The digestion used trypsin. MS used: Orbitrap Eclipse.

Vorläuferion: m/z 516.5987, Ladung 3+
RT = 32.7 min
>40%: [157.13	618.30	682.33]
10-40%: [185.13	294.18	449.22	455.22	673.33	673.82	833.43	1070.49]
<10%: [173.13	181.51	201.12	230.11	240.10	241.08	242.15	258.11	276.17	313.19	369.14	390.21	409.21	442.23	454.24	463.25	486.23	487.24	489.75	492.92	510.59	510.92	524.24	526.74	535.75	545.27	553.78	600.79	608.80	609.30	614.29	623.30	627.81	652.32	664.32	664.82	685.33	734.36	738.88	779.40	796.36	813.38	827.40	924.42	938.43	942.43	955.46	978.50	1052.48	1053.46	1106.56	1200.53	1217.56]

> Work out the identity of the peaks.
y2 +FK: 294.18
y3 +D: 409.21
y4 +D: 524.24
y5 +V: 623.30
y6 +R: 779.40
y6++: 390.21
y7++ +Q: 454.24
y8 +A: 978.50
y8++: 489.75
y9 +Q: 1106.56
y9++: 553.78
y10++ +E: 618.30
y11++ +Q: 682.33
y11+++: 455.22
y12++ +L: 738.88
y12+++: 492.92
b2 +AL: 185.13
b3 +Q: 313.19
b4 +E: 442.23
b8++: 463.25
b11++ +VDD: 627.81
y2-H2O: 276.17
y9-NH3++: 545.27
y10-H2O++: 609.30
y11-H2O++: 673.33
y11-NH3++: 673.82
a2: 157.13
parent-H2O+++: 510.59
parent-NH3+++: 510.92
int(QE-CO): 230.11
int(QE-H2O): 240.10
int(LQ): 242.15
int(QE): 258.11
int(RVDD): 486.23

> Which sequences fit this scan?
ALQEQAQRVDDFK
Estimated probability: 99%